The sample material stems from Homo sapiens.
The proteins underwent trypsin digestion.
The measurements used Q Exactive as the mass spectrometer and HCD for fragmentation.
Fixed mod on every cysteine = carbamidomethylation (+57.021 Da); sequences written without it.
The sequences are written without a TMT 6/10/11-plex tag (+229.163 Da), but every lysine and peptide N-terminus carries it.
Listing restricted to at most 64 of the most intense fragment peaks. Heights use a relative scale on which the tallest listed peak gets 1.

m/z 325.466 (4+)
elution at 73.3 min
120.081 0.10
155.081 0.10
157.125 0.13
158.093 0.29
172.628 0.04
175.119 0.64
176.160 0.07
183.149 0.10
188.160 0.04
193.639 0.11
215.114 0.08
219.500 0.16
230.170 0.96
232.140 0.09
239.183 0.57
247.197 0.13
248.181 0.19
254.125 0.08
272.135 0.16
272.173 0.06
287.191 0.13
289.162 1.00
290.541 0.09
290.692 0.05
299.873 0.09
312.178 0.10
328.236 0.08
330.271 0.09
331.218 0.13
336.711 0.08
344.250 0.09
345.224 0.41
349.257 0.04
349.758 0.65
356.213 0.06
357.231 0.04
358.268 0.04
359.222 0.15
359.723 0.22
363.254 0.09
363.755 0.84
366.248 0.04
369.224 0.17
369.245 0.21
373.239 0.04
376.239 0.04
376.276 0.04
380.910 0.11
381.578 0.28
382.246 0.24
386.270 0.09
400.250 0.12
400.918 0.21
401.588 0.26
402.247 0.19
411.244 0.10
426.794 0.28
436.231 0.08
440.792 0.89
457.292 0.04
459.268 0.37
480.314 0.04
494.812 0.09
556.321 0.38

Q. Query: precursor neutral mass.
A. A neutral mass of 1297.835 Da follows from (m/z − 1.00728) × 4.

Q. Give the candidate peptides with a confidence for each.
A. RKPGIGGR
Posterior probability: 99%

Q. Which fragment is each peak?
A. 175.119 [y1+ +R]; 232.140 [y2+ +G]; 289.162 [y3+ +G]; 402.247 [y4+ +I]; 459.268 [y5+ +G]; 556.321 [y6+ +P]; 457.292 [y7++ +K]; 386.270 [b1+ +R]; 193.639 [b1++]; 299.873 [b4+++ +KPG]; 158.093 [y1-NH3+]; 215.114 [y2-NH3+]; 272.135 [y3-NH3+]; 363.755 [b2-NH3++]; 440.792 [b4-NH3++]; 155.081 [int PG]; 230.170 [whole tag]